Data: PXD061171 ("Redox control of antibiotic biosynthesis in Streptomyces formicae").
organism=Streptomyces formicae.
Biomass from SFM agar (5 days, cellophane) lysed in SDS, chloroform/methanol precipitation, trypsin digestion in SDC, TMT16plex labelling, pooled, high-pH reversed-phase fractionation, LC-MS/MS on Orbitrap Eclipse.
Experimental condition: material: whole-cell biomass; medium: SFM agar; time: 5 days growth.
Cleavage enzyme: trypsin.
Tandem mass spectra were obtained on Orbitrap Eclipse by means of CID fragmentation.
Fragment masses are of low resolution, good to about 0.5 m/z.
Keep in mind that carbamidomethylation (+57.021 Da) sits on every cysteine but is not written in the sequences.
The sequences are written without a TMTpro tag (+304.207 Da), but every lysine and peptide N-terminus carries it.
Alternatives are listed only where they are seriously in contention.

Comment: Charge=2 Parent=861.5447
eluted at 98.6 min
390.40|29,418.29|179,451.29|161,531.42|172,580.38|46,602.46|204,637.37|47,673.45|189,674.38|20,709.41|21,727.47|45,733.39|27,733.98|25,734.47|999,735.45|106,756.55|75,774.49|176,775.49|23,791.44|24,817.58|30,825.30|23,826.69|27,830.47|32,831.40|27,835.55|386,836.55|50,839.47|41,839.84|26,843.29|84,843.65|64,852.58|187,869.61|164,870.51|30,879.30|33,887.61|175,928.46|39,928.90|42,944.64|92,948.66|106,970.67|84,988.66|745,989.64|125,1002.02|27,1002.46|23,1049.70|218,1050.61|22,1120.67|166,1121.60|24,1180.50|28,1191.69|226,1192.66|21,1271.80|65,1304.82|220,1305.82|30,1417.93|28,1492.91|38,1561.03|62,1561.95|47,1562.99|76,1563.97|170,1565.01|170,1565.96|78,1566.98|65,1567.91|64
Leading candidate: LLAATLTPWK (0.99)
Modified residues: only the fixed ones
Formula: C70[13C]14H138N14[15N]4O19
Mass error: +0.7 ppm
Source protein: Universal stress protein family (KY5_7212c, A0A291QK80)
Position in protein: 209-218
Measured neutral mass: 1721.075 Da
Fragment ions: 734.47 is y3 | 988.66 is b7 | 835.55 is y4 | 1191.69 is y8 | 1304.82 is y9 | 1049.70 is y6 | 602.46 is b3 | 673.45 is b4 | 852.58 is parent-18(2+) | 418.29 is b1 | 774.49 is b5 | 887.61 is b6 | 531.42 is b2 | 1120.67 is y7 | 869.61 is b6-18 | 451.29 is y1 | 989.64 is b7 isotope | 948.66 is y5 | 735.45 is y3 isotope | 970.67 is b7-18 | 756.55 is b5-18 | 1271.80 is b9 | 836.55 is y4 isotope | 637.37 is y2 | 1305.82 is y9 isotope | 817.58 is y4-18 | 870.51 is b6-18 isotope | 390.40 is a1 | 1121.60 is y7 isotope | 775.49 is b5 isotope | 1050.61 is y6 isotope | 1192.66 is y8 isotope | 674.38 is b4 isotope